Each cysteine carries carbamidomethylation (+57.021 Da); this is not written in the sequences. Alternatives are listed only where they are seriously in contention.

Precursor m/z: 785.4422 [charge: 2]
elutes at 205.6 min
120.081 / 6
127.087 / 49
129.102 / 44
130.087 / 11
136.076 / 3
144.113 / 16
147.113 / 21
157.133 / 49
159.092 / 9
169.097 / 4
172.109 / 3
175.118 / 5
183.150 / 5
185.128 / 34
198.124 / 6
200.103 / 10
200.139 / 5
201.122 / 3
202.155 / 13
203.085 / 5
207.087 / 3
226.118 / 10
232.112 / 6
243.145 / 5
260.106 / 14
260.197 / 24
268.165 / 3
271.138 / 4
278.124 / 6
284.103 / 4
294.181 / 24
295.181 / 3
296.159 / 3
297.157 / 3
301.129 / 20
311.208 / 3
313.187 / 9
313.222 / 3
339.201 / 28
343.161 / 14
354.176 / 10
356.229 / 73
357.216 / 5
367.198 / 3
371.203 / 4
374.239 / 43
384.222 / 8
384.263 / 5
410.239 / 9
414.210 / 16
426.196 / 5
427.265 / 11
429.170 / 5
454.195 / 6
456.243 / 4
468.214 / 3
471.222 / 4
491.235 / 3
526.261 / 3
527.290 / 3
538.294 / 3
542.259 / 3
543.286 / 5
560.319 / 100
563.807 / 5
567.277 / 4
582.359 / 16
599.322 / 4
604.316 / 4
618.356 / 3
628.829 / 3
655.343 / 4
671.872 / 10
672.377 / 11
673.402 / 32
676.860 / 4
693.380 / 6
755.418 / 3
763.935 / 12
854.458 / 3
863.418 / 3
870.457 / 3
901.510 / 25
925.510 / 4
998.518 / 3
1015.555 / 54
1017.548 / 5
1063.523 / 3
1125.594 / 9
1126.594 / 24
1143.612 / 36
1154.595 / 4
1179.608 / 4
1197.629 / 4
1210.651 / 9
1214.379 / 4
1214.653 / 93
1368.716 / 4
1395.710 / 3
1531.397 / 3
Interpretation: ALK[Carbamyl]AQNDLIWNIK
Match confidence: likely
Runners-up: [Carbamyl]-ALKAQNDLIWNIK [long shot]
Localization is not certain.
Precursor neutral mass: 1568.870 Da
Explained peaks for the first candidate:
129.102: y1-18
130.087: y1-17
147.113: y1
157.133: a2
159.092: imm(W)
172.109: internal-AQ-28
185.128: b2
200.103: internal-AQ
243.145: internal-K[Carbamyl]A
260.197: y2
301.129: internal-WN
339.201: b3-17
343.161: internal-NDL
356.229: b3
357.216: y3-17
371.203: internal-K[Carbamyl]AQ
374.239: y3
410.239: b4-17
414.210: internal-IWN
427.265: b4
429.170: internal-AQND
456.243: internal-NDLI
471.222: internal-QNDL
538.294: b5-17
543.286: y4-17
560.319: y4
599.322: y10-17^2
673.402: y5
693.380: y11^2
901.510: y7
1015.555: y8
1125.594: y9-18
1126.594: y9-17
1143.612: y9
1179.608: b10-17
1197.629: y10-17
1214.653: y10
1368.716: y11-17

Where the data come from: This one is from Homo sapiens. Experimental condition: strain: LoVo. Digestion enzyme: trypsin. These are HCD spectra.